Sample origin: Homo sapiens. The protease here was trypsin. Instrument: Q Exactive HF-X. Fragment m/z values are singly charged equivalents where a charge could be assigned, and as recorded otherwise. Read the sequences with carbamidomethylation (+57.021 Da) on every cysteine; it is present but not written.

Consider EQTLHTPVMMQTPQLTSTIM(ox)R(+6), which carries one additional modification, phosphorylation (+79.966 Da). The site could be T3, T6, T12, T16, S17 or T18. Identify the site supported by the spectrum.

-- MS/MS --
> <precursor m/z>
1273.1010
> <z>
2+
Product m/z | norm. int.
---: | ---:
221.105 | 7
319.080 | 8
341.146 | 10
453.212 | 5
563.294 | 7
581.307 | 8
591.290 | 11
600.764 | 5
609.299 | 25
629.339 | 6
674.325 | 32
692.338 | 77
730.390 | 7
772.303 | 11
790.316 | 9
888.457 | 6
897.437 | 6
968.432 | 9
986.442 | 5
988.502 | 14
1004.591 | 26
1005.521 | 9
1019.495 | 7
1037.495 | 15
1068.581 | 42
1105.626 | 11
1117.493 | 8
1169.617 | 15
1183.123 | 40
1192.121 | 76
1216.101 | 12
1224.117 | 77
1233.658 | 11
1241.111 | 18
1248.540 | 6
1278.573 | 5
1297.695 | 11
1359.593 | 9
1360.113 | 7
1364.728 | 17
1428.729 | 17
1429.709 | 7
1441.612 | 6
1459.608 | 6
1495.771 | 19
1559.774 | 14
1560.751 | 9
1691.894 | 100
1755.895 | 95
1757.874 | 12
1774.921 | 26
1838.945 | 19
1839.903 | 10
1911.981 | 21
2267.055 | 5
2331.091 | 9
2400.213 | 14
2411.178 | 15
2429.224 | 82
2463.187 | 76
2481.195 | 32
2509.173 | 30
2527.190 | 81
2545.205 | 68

b5 at 609.299 and y17 2+ at 1037.495: consistent with T6, not with T3. T6 accounts for y10 at 1169.617, y12 at 1428.729 and y15 at 1755.895, which T12 cannot do. Compatible with y9 at 1068.581, y12 at 1428.729 and y15 at 1755.895: T6. Not compatible: T16. T6 is the site: EQTLHT(ph)PVMMQTPQLTSTIM(ox)R(+6).

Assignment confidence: very strong
Fragment matches: {"629.34": "y5", "730.39": "y6 +T", "1068.58": "y9 +PQL", "1169.62": "y10 +T", "1297.70": "y11 +Q", "1428.73": "y12 +M", "1559.77": "y13 +M", "1755.90": "y15 +PV", "1037.50": "y17 2+ +HT(ph)", "609.30": "b5", "790.32": "b6 +T(ph)", "986.44": "b8 +PV", "1117.49": "b9 +M", "1248.54": "b10 +M", "1004.59": "y9-CH4SO", "1364.73": "y12-CH4SO", "1495.77": "y13-CH4SO", "1691.89": "y15-CH4SO", "1838.95": "y16-H3PO4", "988.50": "y17-H3PO4 2+", "341.15": "b3-H2O", "591.29": "b5-H2O", "692.34": "b6-H3PO4", "772.30": "b6-H2O", "888.46": "b8-H3PO4", "968.43": "b8-H2O", "1019.50": "b9-H3PO4", "1459.61": "b12-H2O", "2267.06": "b20-H3PO4", "581.31": "a5", "1224.12": "p-H3PO4 2+", "1241.11": "p-CH4SO 2+", "2545.21": "p"}